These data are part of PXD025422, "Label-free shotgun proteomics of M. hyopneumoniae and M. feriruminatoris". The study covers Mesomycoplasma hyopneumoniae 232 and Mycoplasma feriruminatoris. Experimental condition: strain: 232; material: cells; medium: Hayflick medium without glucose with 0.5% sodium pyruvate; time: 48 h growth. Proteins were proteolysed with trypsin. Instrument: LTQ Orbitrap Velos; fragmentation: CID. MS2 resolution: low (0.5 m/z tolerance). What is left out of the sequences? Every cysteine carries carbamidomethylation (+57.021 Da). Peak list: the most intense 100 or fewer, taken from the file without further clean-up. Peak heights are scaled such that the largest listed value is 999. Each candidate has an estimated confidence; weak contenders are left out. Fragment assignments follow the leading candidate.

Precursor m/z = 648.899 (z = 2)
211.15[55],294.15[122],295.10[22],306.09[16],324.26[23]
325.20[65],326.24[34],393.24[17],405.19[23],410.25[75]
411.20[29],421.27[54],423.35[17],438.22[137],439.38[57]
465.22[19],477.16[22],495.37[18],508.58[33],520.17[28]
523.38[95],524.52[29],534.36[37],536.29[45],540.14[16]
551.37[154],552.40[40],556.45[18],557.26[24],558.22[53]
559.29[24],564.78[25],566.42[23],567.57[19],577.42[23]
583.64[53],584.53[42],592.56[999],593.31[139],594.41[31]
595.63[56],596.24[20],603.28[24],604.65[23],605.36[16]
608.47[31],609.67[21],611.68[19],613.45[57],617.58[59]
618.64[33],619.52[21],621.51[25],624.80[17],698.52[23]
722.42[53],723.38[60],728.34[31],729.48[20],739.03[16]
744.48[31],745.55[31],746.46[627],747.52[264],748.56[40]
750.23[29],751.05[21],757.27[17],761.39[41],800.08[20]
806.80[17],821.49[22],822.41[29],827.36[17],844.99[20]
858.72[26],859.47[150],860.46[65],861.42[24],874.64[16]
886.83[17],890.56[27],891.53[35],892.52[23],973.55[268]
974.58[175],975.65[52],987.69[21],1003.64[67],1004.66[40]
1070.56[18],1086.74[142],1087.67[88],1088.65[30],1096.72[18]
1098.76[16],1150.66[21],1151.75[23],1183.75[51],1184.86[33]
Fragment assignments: y2 294.15, y4 536.29, y6 746.46, y7 859.47, y8 973.55, y9 1086.74, y10 1183.75, y10^2 592.56, b2 211.15, b3 324.26, b4 438.22, b5 551.37, b9 1003.64, b10 1150.66, y3-H2O 405.19, y6-H2O 728.34, b4-NH3 421.27, b5-NH3 534.36, b7-NH3 744.48, a4 410.25, a5 523.38, b5 13C 552.40, y6 13C 747.52, y7 13C 860.46, y8 13C 974.58, b9 13C 1004.66, y9 13C 1087.67, y10 13C 1184.86
Proposed peptide: IPLNIPLLEFK
Certainty: high
Chemical formula: C64H105N13O15
Theoretical neutral mass: 1295.7853 Da
Explained intensity: 65%
From protein: RAP domain-containing protein (mhp067, Q601Y4)
Location: 624-634
Organism: Mesomycoplasma hyopneumoniae
Measured neutral mass: 1295.783 Da